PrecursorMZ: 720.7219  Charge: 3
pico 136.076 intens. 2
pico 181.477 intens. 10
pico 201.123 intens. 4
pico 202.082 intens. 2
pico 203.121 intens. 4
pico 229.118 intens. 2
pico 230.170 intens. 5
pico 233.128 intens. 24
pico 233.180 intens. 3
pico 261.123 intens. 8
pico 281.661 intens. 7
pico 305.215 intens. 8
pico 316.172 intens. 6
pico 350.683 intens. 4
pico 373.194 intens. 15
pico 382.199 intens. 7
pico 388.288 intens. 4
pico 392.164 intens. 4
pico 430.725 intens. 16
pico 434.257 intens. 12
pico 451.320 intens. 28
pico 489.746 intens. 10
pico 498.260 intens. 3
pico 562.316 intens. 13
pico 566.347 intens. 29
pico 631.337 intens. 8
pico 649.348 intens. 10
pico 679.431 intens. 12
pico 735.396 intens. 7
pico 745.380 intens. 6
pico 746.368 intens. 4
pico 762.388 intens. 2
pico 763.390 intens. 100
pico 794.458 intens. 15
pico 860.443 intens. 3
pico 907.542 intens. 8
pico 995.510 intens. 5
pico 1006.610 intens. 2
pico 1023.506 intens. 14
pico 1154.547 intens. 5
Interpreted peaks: [(136.076, "imm Y"), (201.123, "int LD-CO"), (202.082, "int SN"), (229.118, "int LD"), (233.128, "int PY-CO"), (261.123, "int PY"), (305.215, "tag ion"), (392.164, "int PYM"), (434.257, "b1"), (451.320, "y1"), (562.316, "b2"), (566.347, "y2"), (631.337, "b3-H2O"), (649.348, "b3"), (679.431, "y3"), (735.396, "a4"), (745.380, "b4-H2O"), (746.368, "b4-NH3"), (763.390, "b4"), (794.458, "y4"), (860.443, "b5"), (907.542, "y5"), (995.510, "a6"), (1006.610, "y6"), (1023.506, "b6"), (1154.547, "b7")]
Likeliest peptide: (+304.21)-EQSNPYMVLDIDK(+304.21)
Match confidence: 0.99
Modified residues: a TMTpro tag on the N-terminus and a TMTpro tag on K13
Molecular formula: C83[13C]14H156N18[15N]4O30S
Monoisotopic mass: 2159.1430 Da
Share of listed intensity explained: 78%
Backbone bonds with an ion: 12 of 12
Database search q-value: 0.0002
Observed mass: 2159.144 Da
Residues whose order the peaks leave open: none

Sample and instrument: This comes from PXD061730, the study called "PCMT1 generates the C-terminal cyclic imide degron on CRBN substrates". Organisms in this study: Homo sapiens and Mus musculus. Sample details: run type: fraction series; material: hippocampus; tmt channels: wild type and Crbn knockout mice (4 each); fraction: 4. Protease: trypsin. The instrument in this experiment was Orbitrap Eclipse; ions were fragmented by HCD.